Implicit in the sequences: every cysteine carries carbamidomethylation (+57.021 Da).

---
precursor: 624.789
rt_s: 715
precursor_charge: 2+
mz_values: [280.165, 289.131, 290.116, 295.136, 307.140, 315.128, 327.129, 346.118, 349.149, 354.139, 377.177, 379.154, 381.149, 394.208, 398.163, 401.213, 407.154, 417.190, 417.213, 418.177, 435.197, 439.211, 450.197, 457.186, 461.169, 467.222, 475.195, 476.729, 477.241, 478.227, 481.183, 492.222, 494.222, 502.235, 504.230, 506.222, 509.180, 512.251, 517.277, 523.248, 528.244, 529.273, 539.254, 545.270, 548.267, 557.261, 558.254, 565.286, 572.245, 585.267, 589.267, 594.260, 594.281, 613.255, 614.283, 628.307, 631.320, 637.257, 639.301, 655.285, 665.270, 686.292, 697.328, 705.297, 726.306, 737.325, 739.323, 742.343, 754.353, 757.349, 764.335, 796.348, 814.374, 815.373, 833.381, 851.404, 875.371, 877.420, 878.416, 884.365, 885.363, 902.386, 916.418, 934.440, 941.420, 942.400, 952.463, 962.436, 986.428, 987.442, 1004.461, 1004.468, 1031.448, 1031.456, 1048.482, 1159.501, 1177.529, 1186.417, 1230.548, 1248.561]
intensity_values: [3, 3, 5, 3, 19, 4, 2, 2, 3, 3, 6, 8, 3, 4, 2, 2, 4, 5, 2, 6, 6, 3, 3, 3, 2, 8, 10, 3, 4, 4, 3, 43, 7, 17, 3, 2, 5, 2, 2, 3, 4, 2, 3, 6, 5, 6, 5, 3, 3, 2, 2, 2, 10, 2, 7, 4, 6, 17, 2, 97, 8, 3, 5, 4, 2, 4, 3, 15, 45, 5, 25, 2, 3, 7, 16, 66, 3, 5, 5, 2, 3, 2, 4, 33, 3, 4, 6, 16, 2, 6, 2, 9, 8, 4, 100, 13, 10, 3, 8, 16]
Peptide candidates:
- AENKECPLCK [98%]
Share of listed intensity explained: 24%
Bond coverage: 5 of 9
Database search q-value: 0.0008
Protein match: Protein piccolo (LOC113073054, A0A6P6MYJ9)
Location: 3429-3438
Precursor neutral mass: 1247.563 Da
Residues the ladder does not order: K4-C6, P7-L8, C9-K10
What each peak is: y2 = 307.140, y4 = 517.277, y7 = 934.440, y8 = 1048.482, y9 = 1177.529, y9(2+) = 589.267, b3 = 315.128, y2-H2O = 289.131, y2-NH3 = 290.116, y8-NH3 = 1031.456, y9-H2O = 1159.501, p = 1248.561

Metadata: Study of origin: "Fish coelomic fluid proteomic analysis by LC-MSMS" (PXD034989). Digestion was done with trypsin. The mass spectrometer used for acquisition was timsTOF Pro.